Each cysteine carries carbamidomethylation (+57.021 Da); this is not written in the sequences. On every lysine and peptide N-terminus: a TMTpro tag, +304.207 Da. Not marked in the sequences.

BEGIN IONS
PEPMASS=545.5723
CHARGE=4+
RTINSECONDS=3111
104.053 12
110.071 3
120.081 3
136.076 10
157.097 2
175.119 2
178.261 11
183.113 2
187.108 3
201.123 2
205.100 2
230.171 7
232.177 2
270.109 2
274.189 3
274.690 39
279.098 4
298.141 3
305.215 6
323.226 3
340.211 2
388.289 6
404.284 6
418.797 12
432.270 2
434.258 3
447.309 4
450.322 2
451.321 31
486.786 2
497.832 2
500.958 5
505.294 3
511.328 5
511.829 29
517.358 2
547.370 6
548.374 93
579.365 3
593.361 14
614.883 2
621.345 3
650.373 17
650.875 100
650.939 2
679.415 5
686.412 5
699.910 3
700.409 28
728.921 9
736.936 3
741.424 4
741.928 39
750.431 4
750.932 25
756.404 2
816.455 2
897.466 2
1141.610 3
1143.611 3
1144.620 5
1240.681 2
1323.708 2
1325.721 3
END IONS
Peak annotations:
ion	m/z
y1	451.321
y2	548.374
y2^2	274.690
y3	679.415
y3^2	340.211
b1	404.284
b2^2	418.797
b3^2	447.309
b4^2	511.829
b5^2	593.361
b6^2	650.875
b7^2	700.409
b8^2	750.932
b9^2	816.455
b8-H2O^2	741.928
VT-H2O internal	183.113
VT internal	201.123
YD internal	279.098
immonium M	104.053
immonium Y	136.076
cleaved tag	305.215
What it could be:
* VKGEYDVTMPK | near certain, 99%
Monoisotopic mass: 2178.2540 Da
Error: +2.8 ppm
Share of listed intensity explained: 75%
Cleavages seen: 10 of 10
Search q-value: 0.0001
Protein's organism: Mus musculus
Observed mass: 2178.260 Da

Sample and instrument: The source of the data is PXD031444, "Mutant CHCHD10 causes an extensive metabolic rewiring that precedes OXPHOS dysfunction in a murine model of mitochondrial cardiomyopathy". Source species: Mus musculus. Experimental condition: material: heart. The peptides come from proteins digested with trypsin. The instrument was Orbitrap Fusion Lumos, and the fragmentation method was HCD.